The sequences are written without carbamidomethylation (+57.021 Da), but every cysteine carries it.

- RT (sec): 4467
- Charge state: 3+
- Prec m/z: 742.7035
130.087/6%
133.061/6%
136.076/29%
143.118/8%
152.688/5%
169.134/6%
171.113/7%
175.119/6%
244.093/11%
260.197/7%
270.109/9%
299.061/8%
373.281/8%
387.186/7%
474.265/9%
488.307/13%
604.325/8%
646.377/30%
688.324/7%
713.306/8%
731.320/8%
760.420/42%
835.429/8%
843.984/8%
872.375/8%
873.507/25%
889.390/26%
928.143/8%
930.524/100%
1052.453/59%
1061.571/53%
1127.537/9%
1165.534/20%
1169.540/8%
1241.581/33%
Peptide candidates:
1. GTEEADKSAYLMGLNSADLLK (99%)
Modified residues: none
Calculated monoisotopic mass: 2225.0886 Da
Precursor error: +0.0 ppm
Matched intensity: 76%
Source protein: Myosin-7 (Myh7, Q91Z83)
Protein's organism: Mus musculus
Stretches of unproven order: G1-K7, S8-A9, S16-A17, L20-K21
Fragment matches: 930.524: y9; 1052.453: b10; 1061.571: y10; 760.420: y7; 646.377: y6; 136.076: Imm-Y; 889.390: b9; 873.507: y8; 1165.534: b11; 488.307: y4; 270.109: b3-H2O; 713.306: b7-H2O; 373.281: y3; 731.320: b7; 143.118: int. GL-CO; 387.186: int. SADL; 260.197: y2; 171.113: int. GL; 130.087: y1-NH3

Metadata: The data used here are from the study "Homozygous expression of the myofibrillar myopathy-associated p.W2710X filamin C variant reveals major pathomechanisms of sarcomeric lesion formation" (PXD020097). The specimen is from Mus musculus. Conditions of this sample: material: soleus muscle fiber sarcoplasm, laser-microdissected; extract: tryptic digest. The sample was digested using trypsin. Measurements were performed with Q Exactive as the instrument.